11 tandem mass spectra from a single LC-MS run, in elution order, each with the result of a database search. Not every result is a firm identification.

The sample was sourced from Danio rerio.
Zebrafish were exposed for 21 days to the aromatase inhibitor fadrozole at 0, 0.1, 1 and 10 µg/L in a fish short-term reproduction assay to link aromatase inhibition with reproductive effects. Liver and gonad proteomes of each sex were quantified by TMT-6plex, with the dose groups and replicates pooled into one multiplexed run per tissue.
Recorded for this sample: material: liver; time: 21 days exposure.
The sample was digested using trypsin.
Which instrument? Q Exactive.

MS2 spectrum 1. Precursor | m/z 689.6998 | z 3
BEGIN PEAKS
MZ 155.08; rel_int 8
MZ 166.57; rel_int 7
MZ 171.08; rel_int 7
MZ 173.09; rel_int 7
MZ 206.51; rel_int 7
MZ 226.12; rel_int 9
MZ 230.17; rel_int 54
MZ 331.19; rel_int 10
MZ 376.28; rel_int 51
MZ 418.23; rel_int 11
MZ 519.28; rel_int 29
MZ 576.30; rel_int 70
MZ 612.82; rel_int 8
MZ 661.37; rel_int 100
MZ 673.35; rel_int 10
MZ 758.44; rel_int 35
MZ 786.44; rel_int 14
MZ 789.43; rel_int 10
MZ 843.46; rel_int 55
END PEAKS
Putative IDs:
  [TMT6plex]-GMTGPIGPP[Oxidation]GPAGAP[Oxidation]GDK[TMT6plex]: 65%
Peak assignments:
m/z 376.28: y1
m/z 661.37: y4
m/z 331.19: y4²⁺
m/z 789.43: y6
m/z 612.82: y11²⁺
m/z 418.23: b2
m/z 519.28: b3
m/z 576.30: b4
m/z 673.35: b5
m/z 786.44: b6
m/z 843.46: b7
m/z 758.44: a6
m/z 155.08: int(GP)
m/z 171.08: int(P[Oxidation]G)
m/z 226.12: int(GPA)
m/z 230.17: cleaved tag

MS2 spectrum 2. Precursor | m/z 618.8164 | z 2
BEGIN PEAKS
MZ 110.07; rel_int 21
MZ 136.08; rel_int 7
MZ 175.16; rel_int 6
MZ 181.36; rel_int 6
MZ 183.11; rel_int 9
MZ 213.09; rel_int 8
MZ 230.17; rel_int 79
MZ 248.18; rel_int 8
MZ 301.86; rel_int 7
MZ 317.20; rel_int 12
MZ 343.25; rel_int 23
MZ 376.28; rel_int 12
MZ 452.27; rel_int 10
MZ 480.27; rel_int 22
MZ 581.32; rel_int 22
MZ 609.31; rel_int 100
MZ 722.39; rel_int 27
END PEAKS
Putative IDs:
  [TMT6plex]-SYELPDGQV: 95%
Bonds covered: 4 of 8
Peak assignments:
m/z 317.20: b1
m/z 480.27: b2
m/z 609.31: b3
m/z 722.39: b4
m/z 452.27: a2
m/z 581.32: a3
m/z 213.09: int(PD)
m/z 136.08: imm(Y)
m/z 230.17: cleaved tag

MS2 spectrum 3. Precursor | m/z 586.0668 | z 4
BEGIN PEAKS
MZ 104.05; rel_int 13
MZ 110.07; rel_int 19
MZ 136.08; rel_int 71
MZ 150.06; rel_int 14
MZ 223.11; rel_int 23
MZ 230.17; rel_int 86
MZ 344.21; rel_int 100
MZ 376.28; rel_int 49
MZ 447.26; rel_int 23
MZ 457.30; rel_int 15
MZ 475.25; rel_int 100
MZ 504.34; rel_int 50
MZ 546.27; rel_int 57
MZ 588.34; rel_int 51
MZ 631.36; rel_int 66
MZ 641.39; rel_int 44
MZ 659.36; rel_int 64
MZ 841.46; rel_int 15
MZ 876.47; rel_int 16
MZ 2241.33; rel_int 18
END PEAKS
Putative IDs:
  [TMT6plex]-NMILDDGGDLTNLVHQK[TMT6plex]: 90%
Bonds covered: 6 of 16
Peak assignments:
m/z 376.28: y1
m/z 504.34: y2
m/z 641.39: y3
m/z 344.21: b1
m/z 475.25: b2
m/z 588.34: b3
m/z 447.26: a2
m/z 104.05: imm(M)
m/z 110.07: imm(H)
m/z 230.17: cleaved tag

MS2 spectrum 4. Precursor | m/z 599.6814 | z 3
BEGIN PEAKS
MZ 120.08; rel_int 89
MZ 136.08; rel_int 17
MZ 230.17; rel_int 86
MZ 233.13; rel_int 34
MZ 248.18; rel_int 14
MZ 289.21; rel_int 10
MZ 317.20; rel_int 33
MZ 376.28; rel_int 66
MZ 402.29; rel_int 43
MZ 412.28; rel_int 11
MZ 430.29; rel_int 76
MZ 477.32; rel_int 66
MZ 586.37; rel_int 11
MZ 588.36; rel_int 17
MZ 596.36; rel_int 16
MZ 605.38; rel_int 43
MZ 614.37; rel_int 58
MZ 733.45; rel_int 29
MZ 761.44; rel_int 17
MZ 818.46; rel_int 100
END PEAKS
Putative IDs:
  [TMT6plex]-SLPSFGPYLQTK[TMT6plex] via the M+1 peak: 99%
Bonds covered: 8 of 11
Peak assignments:
m/z 376.28: y1
m/z 477.32: y2
m/z 605.38: y3
m/z 317.20: b1
m/z 430.29: b2
m/z 614.37: b4
m/z 761.44: b5
m/z 818.46: b6
m/z 588.36: y3-NH3
m/z 412.28: b2-H2O
m/z 596.36: b4-H2O
m/z 289.21: a1
m/z 402.29: a2
m/z 733.45: a5
m/z 120.08: imm(F)
m/z 136.08: imm(Y)
m/z 230.17: cleaved tag

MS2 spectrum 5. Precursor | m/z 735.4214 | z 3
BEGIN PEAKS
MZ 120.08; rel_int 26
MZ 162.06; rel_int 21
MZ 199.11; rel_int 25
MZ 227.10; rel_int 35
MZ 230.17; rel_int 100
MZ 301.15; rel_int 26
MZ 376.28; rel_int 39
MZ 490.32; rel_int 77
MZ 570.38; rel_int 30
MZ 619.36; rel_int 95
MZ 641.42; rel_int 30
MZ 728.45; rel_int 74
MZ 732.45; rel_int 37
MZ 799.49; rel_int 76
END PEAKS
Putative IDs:
  [TMT6plex]-ILNASAIPEGQFIENK[TMT6plex] via the M+2 peak: 99%
Bonds covered: 8 of 15
Peak assignments:
m/z 376.28: y1
m/z 490.32: y2
m/z 619.36: y3
m/z 732.45: y4
m/z 570.38: b3
m/z 641.42: b4
m/z 728.45: b5
m/z 799.49: b6
m/z 199.11: int(PE-CO)
m/z 227.10: int(PE)
m/z 120.08: imm(F)
m/z 230.17: cleaved tag

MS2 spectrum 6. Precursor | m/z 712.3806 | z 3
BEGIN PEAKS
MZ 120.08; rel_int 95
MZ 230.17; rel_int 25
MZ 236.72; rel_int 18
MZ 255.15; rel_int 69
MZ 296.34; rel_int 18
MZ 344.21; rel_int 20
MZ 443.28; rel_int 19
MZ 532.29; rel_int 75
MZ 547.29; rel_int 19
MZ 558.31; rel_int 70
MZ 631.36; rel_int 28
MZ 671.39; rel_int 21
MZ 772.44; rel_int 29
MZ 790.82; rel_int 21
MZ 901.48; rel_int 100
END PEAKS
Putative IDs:
  [TMT6plex]-NVDLTEFQTNLVPYPR: 99%
Bonds covered: 8 of 15
Peak assignments:
m/z 532.29: y4
m/z 631.36: y5
m/z 344.21: b1
m/z 443.28: b2
m/z 558.31: b3
m/z 671.39: b4
m/z 772.44: b5
m/z 901.48: b6
m/z 255.15: y2-NH3
m/z 120.08: imm(F)
m/z 230.17: cleaved tag

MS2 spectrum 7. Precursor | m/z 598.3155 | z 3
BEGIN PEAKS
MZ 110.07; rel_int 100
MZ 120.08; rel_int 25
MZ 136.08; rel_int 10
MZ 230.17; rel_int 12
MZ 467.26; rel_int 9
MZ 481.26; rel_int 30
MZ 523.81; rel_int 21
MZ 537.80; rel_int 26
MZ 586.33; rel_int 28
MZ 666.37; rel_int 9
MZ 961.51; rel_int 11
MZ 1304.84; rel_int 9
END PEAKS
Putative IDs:
  [TMT6plex]-ARPEFMLPVHFYG: 70%
Peak assignments:
m/z 961.51: b6
m/z 481.26: b6²⁺
m/z 537.80: b7²⁺
m/z 586.33: b8²⁺
m/z 666.37: b4-NH3
m/z 110.07: imm(H)
m/z 120.08: imm(F)
m/z 136.08: imm(Y)
m/z 230.17: cleaved tag

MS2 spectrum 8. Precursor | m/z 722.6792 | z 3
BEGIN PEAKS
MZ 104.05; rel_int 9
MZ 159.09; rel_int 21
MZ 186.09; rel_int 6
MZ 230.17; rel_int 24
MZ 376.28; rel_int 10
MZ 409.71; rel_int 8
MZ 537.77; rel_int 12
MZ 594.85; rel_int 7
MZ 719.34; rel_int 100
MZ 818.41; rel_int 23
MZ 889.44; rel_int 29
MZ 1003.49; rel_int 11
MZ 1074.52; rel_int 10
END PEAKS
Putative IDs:
  [TMT6plex]-AESSDVANAVLDGADC[Carbamidomethyl]VML: 90%
Bonds covered: 5 of 18
Peak assignments:
m/z 719.34: b5
m/z 818.41: b6
m/z 889.44: b7
m/z 1003.49: b8
m/z 1074.52: b9
m/z 186.09: int(AN)
m/z 104.05: imm(M)
m/z 230.17: cleaved tag

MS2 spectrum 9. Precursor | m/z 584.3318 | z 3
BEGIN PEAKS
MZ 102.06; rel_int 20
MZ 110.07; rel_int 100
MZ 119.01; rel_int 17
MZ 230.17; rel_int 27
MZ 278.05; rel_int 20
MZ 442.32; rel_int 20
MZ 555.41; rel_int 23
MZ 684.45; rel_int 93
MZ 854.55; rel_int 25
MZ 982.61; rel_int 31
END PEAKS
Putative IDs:
  [TMT6plex]-LVLEVAQHLGENTV: 90%
Bonds covered: 5 of 13
Peak assignments:
m/z 442.32: b2
m/z 555.41: b3
m/z 684.45: b4
m/z 854.55: b6
m/z 982.61: b7
m/z 102.06: imm(E)
m/z 110.07: imm(H)
m/z 230.17: cleaved tag

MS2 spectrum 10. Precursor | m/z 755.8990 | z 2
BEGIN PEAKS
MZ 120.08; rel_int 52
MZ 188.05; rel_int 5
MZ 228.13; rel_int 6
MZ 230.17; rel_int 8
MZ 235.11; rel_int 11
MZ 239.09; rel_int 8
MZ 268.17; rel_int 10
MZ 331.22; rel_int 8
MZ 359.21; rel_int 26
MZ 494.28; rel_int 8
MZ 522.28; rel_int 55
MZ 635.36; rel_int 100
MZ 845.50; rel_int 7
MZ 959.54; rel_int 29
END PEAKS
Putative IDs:
  [TMT6plex]-EYLPIGGLADFS: 85%
Bonds covered: 5 of 11
Peak assignments:
m/z 359.21: b1
m/z 522.28: b2
m/z 635.36: b3
m/z 845.50: b5
m/z 959.54: b7
m/z 235.11: y2-H2O
m/z 331.22: a1
m/z 494.28: a2
m/z 228.13: int(IGG)
m/z 268.17: int(PIG)
m/z 120.08: imm(F)
m/z 230.17: cleaved tag

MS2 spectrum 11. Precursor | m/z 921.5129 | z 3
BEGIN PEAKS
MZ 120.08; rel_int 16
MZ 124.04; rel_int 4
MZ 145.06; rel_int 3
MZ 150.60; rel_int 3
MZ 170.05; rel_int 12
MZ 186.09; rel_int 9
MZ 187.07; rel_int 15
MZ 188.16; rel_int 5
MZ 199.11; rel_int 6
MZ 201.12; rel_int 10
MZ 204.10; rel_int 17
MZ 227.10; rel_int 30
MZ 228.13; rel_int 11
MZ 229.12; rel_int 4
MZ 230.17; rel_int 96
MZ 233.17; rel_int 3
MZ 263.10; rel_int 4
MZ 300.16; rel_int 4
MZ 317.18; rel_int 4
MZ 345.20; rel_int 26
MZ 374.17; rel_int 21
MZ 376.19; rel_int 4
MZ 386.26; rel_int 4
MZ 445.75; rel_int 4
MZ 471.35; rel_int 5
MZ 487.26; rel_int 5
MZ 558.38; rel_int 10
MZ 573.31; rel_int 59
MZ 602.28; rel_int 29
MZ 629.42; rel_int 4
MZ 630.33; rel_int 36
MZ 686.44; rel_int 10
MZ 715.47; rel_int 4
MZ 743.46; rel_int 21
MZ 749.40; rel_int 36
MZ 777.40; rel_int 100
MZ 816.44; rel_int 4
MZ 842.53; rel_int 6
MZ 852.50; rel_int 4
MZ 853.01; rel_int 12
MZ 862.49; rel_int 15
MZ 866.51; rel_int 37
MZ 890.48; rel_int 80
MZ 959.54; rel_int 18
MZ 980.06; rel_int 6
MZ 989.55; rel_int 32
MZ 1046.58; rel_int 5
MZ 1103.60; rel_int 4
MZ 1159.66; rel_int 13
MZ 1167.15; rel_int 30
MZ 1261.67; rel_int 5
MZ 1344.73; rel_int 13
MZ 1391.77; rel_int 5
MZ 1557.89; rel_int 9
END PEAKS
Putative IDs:
  [TMT6plex]-DLDGFLVGGASLK[TMT6plex]PEFIDIINA: 99%
Bonds covered: 13 of 21
Peak assignments:
m/z 204.10: y2
m/z 317.18: y3
m/z 345.20: b1
m/z 573.31: b3
m/z 630.33: b4
m/z 777.40: b5
m/z 890.48: b6
m/z 989.55: b7
m/z 1046.58: b8
m/z 1103.60: b9
m/z 1261.67: b11
m/z 866.51: b13²⁺
m/z 1167.15: b18²⁺
m/z 186.09: y2-H2O
m/z 187.07: y2-NH3
m/z 300.16: y3-NH3
m/z 749.40: a5
m/z 862.49: a6
m/z 199.11: int(PE-CO)
m/z 201.12: int(SL)
m/z 227.10: int(PE)
m/z 228.13: int(IN)
m/z 229.12: int(LD)
m/z 374.17: int(PEF)
m/z 376.19: int(FID)
m/z 471.35: int(LK[TMT6plex])
m/z 487.26: int(PEFI)
m/z 558.38: int(SLK[TMT6plex])
m/z 602.28: int(PEFID)
m/z 629.42: int(ASLK[TMT6plex])
m/z 120.08: imm(F)
m/z 230.17: cleaved tag